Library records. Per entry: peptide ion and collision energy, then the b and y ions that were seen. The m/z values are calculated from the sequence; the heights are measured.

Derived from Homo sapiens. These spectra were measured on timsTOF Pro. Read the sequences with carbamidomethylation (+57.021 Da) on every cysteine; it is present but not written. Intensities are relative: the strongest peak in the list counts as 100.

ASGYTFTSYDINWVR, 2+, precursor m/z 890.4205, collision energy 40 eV
* mz=480.209 int=70 "b5+"
* mz=574.310 int=80 "y4+"
* mz=687.394 int=84 "y5+"
* mz=802.421 int=51 "y6+"
* mz=965.484 int=85 "y7+"
* mz=1052.516 int=70 "y8+"
* mz=1153.564 int=100 "y9+"

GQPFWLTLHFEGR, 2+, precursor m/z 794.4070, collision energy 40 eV
* mz=186.087 int=19 "b2+"
* mz=283.140 int=23 "b3+"
* mz=361.183 int=31 "y3+"
* mz=430.208 int=33 "b4+"
* mz=508.251 int=27 "y4+"
* mz=616.288 int=29 "b5+"
* mz=645.310 int=56 "y5+"
* mz=729.372 int=21 "b6+"
* mz=758.394 int=78 "y6+"
* mz=830.420 int=18 "b7+"
* mz=859.442 int=100 "y7+"
* mz=943.504 int=10 "b8+"
* mz=972.526 int=68 "y8+"
* mz=1080.562 int=15 "b9+"
* mz=1158.605 int=52 "y9+"
* mz=1227.631 int=13 "b10+"
* mz=1305.674 int=10 "y10+"
* mz=1356.674 int=8 "b11+"
* mz=1402.727 int=16 "y11+"

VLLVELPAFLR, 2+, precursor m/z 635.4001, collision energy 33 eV
* mz=326.244 int=32 "b3+"
* mz=554.355 int=48 "b5+"
* mz=603.361 int=32 "y5+"
* mz=716.445 int=27 "y6+"
* mz=845.488 int=52 "y7+"
* mz=944.556 int=100 "y8+"
* mz=1057.641 int=51 "y9+"

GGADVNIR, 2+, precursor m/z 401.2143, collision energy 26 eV
* mz=301.114 int=83 "b4+"
* mz=402.246 int=83 "y3+"
* mz=501.314 int=49 "y4+"
* mz=616.341 int=100 "y5+"
* mz=687.378 int=24 "y6+"

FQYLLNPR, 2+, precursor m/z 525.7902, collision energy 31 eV
* mz=276.134 int=39 "b2+"
* mz=386.215 int=19 "y3+"
* mz=439.198 int=32 "b3+"
* mz=499.299 int=60 "y4+"
* mz=612.383 int=31 "y5+"
* mz=775.446 int=100 "y6+"
* mz=903.505 int=40 "y7+"

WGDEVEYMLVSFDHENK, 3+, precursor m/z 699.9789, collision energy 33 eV
* mz=527.257 int=66 "y4+"
* mz=544.772 int=48 "y9++"
* mz=642.284 int=23 "y5+"
* mz=756.345 int=48 "y12++"
* mz=789.353 int=72 "y6+"
* mz=805.880 int=72 "y13++"
* mz=876.385 int=39 "y7+"
* mz=879.352 int=45 "b7+"
* mz=927.914 int=12 "y15++"
* mz=956.425 int=100 "y16++"
* mz=975.453 int=40 "y8+"
* mz=1088.537 int=61 "y9+"

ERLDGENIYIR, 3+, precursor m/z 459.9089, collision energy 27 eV
* mz=288.203 int=58 "y2+"
* mz=451.266 int=36 "y3+"
* mz=464.230 int=47 "b8++"
* mz=514.262 int=100 "b4+"
* mz=564.350 int=16 "y4+"
* mz=571.283 int=31 "b5+"
* mz=602.304 int=26 "b10++"
* mz=678.393 int=27 "y5+"
* mz=700.326 int=79 "b6+"
* mz=814.369 int=30 "b7+"
* mz=927.453 int=17 "b8+"

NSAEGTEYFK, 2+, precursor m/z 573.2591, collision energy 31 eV
* mz=294.181 int=40 "y2+"
* mz=457.245 int=70 "y3+"
* mz=586.287 int=29 "y4+"
* mz=687.335 int=38 "y5+"
* mz=744.356 int=23 "y6+"
* mz=852.337 int=46 "b8+"
* mz=873.399 int=100 "y7+"
* mz=944.436 int=40 "y8+"
* mz=1031.468 int=44 "y9+"

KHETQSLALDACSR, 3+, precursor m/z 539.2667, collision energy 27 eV
* mz=422.182 int=31 "y3+"
* mz=493.219 int=54 "y4+"
* mz=496.251 int=41 "b4+"
* mz=608.246 int=42 "y5+"
* mz=711.342 int=23 "b6+"
* mz=721.330 int=37 "y6+"
* mz=721.341 int=100 "b13++"
* mz=792.367 int=26 "y7+"
* mz=895.463 int=43 "b8+"
* mz=905.451 int=35 "y8+"

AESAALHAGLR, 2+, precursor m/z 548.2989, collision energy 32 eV
* mz=288.119 int=54 "b3+"
* mz=345.224 int=80 "y3+"
* mz=416.262 int=74 "y4+"
* mz=430.193 int=57 "b5+"
* mz=553.320 int=91 "y5+"
* mz=666.405 int=93 "y6+"
* mz=737.442 int=55 "y7+"
* mz=751.373 int=21 "b8+"
* mz=808.395 int=17 "b9+"
* mz=808.479 int=17 "y8+"
* mz=895.511 int=100 "y9+"
* mz=1024.553 int=20 "y10+"

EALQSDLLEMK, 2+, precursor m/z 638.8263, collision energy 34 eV
* mz=201.087 int=58 "b2+"
* mz=314.171 int=42 "b3+"
* mz=407.196 int=60 "y3+"
* mz=520.280 int=85 "y4+"
* mz=633.364 int=41 "y5+"
* mz=748.391 int=41 "y6+"
* mz=835.423 int=100 "y7+"
* mz=963.482 int=26 "y8+"
* mz=1076.566 int=24 "y9+"